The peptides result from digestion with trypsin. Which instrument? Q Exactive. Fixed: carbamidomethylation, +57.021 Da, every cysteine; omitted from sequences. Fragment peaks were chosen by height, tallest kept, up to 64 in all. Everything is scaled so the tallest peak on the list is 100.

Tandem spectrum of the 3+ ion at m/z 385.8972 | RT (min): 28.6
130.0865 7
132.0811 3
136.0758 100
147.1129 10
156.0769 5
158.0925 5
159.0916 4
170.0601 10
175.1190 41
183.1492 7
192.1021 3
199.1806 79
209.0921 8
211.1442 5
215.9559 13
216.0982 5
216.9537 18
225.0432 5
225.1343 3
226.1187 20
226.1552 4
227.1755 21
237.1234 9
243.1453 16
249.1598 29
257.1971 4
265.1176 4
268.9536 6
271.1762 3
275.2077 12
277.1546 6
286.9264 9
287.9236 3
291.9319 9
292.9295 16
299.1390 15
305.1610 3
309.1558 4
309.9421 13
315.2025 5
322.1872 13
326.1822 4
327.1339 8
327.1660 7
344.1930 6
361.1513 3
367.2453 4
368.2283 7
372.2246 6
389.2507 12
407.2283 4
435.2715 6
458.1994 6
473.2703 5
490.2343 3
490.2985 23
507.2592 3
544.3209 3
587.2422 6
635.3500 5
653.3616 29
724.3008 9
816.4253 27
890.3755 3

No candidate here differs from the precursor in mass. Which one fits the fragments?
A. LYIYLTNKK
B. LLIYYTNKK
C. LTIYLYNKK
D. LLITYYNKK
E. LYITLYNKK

B, sequence LLIYYTNKK. Matched b and y ion counts: 5 for A, 7 for B, 3 for C, 5 for D and 4 for E.

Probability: 99%
Peak annotations: 130.0865 (y1-NH3); 136.0758 (Y immonium); 147.1129 (y1); 199.1806 (a2); 216.0982 (int TN); 227.1755 (b2); 237.1234 (int YT-CO); 243.1453 (int NK); 249.1598 (int IY-CO); 257.1971 (y2-H2O); 265.1176 (int YT); 275.2077 (y2); 277.1546 (int IY); 299.1390 (int YY-CO); 326.1822 (int TNK-H2O); 327.1339 (int YY); 344.1930 (int TNK); 372.2246 (y3-NH3); 389.2507 (y3); 473.2703 (y4-NH3); 490.2985 (y4); 507.2592 (int YTNK); 635.3500 (y5-H2O); 653.3616 (y5); 816.4253 (y6)